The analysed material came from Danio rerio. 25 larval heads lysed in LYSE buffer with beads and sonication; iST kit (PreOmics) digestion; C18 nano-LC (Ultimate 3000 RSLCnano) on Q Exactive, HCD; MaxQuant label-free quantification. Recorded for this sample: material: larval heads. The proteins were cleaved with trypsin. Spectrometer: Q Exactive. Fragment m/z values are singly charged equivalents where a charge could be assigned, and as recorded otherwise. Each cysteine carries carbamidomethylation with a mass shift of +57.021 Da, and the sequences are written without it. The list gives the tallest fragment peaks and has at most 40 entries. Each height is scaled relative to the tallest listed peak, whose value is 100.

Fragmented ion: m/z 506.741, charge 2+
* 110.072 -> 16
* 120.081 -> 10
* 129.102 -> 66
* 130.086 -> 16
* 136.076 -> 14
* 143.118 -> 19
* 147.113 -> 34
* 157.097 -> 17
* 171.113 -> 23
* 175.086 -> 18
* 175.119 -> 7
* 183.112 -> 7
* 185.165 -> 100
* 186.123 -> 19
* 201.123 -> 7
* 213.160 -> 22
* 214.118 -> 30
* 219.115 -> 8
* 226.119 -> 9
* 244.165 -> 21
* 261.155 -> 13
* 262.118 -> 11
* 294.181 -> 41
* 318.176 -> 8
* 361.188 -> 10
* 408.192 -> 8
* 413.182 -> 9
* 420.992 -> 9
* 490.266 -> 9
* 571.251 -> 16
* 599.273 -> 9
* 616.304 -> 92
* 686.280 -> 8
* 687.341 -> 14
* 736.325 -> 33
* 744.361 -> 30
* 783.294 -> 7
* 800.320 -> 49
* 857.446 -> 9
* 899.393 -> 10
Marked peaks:
- y1, 147.113
- y2, 261.155
- y3, 408.192
- y4, 571.251
- y5, 686.280
- y6, 800.320
- y7, 899.393
- b2, 213.160
- y1-H2O, 129.102
- y1-NH3, 130.086
- y6-CH4SO, 736.325
- y6-NH3, 783.294
- a2, 185.165
- immonium Y, 136.076
Best match: LVNDYM(+15.99)NK 0.99
Modifications: oxidation on M6; Chemical formula: C43H69N11O15S; Theoretical neutral mass: 1011.4695 Da; Intensity explained: 46%; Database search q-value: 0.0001; Protein match: S-(hydroxymethyl)glutathione dehydrogenase (adh5, Q6NXA6); Location: 333-340; Order not shown by the fragments: none